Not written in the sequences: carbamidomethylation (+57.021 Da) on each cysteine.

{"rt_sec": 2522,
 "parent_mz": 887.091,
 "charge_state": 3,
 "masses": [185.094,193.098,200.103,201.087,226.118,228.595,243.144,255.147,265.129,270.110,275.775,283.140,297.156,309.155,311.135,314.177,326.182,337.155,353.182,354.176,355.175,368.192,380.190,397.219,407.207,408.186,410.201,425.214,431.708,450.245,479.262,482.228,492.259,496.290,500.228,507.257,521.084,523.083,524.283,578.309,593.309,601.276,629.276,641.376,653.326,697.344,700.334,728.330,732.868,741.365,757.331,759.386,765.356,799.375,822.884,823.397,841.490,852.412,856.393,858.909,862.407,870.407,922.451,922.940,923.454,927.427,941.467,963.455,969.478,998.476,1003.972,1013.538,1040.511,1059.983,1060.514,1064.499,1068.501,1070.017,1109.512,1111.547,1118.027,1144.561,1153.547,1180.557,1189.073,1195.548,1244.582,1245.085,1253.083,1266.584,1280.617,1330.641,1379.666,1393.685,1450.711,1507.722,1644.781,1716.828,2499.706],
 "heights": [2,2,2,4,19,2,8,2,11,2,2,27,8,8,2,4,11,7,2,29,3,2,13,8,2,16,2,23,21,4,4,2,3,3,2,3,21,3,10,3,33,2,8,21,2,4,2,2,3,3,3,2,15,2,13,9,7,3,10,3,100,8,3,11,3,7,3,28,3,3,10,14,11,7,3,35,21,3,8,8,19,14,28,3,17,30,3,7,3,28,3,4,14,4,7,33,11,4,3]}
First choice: GPQAAVEYGAAHGALAMTTPGDTSMVR [0.99]
Modifications: none; Share of listed intensity explained: 74%; Cleavages seen: 19 of 26; Protein's organism: Caulobacter vibrioides; Residues the ladder does not order: G1-P2, G9-A11, G21-D22, S24-R27
Annotation:
- 200.103: int QA
- 226.118: int PQ
- 255.147: a3
- 265.129: b3-18
- 270.110: int PGD
- 283.140: b3
- 297.156: y5(2+)
- 326.182: a4
- 337.155: b4-17
- 354.176: b4
- 368.192: int PQAA
- 397.219: a5
- 407.207: b5-18
- 408.186: b5-17
- 425.214: b5
- 431.708: y8(2+)
- 482.228: y9(2+)
- 492.259: y4
- 496.290: a6
- 507.257: b6-17
- 524.283: b6
- 593.309: y5
- 653.326: b7
- 697.344: b15(2+)
- 732.868: b16(2+)
- 765.356: y7
- 822.884: y16(2+)
- 856.393: b9-17
- 862.407: y8
- 922.451: y19(2+)
- 927.427: b10-17
- 963.455: y9
- 1003.972: y20(2+)
- 1059.983: y21-17(2+)
- 1064.499: y10
- 1068.501: y21(2+)
- 1109.512: y22-17(2+)
- 1118.027: y22(2+)
- 1153.547: y23(2+)
- 1180.557: y24-17(2+)
- 1189.073: y24(2+)
- 1195.548: y11
- 1244.582: y25-17(2+)
- 1245.085: y25-17(2+)+i
- 1253.083: y25(2+)
- 1266.584: y12
- 1280.617: b14
- 1379.666: y13
- 1393.685: b15
- 1450.711: y14
- 1507.722: y15
- 1644.781: y16
Probably co-isolated: AEIEGEMGDSLPGLQAR (2+, m/z 886.93): b2 201.087, b6 629.276, y6 641.376, y8 841.490, y10 1013.538, y13 1330.641

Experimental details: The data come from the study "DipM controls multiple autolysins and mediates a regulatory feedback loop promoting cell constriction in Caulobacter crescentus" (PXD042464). organism=Caulobacter vibrioides. Protease used: trypsin. Tandem mass spectra were obtained on Q Exactive Plus by means of HCD fragmentation.